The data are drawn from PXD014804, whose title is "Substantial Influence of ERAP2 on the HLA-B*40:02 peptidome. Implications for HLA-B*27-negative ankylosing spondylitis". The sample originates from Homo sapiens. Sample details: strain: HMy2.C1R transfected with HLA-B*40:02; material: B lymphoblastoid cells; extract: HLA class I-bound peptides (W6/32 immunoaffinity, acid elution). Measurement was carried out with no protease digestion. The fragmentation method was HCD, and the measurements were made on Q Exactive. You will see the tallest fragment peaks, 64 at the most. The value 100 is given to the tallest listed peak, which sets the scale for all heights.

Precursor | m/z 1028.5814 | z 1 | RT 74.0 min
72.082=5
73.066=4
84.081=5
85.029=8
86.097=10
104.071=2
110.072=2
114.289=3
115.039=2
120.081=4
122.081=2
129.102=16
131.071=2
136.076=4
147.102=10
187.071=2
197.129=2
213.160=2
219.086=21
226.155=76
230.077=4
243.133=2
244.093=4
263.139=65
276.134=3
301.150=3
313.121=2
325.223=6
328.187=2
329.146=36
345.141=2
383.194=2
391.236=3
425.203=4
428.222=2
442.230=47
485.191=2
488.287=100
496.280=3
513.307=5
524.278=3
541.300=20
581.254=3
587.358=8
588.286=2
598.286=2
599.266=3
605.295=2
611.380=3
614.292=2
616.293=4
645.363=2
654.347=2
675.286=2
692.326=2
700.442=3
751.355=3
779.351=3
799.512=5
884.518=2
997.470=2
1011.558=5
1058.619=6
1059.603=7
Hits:
* NDVLVPKPF	secure, 99%
Modified residues: none
Formula: C49H77N11O13
Calculated monoisotopic mass: 1027.5702 Da
Error: +3.8 ppm
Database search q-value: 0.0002
Organism: Homo sapiens
Observed mass: 1027.574 Da
Assignments: 72.082 (V immonium) | 84.081 (K-NH3 immonium) | 86.097 (L/I immonium) | 120.081 (F immonium) | 197.129 (int. VP) | 213.160 (int. VL) | 226.155 (int. PK) | 230.077 (b2) | 263.139 (y2) | 301.150 (a3) | 325.223 (int. VPK) | 328.187 (int. DVL) | 329.146 (b3) | 391.236 (y3) | 425.203 (b4-NH3) | 442.230 (b4) | 488.287 (y4) | 513.307 (a5) | 524.278 (b5-NH3) | 541.300 (b5) | 587.358 (y5) | 700.442 (y6) | 799.512 (y7) | 1011.558 (precursor-NH3)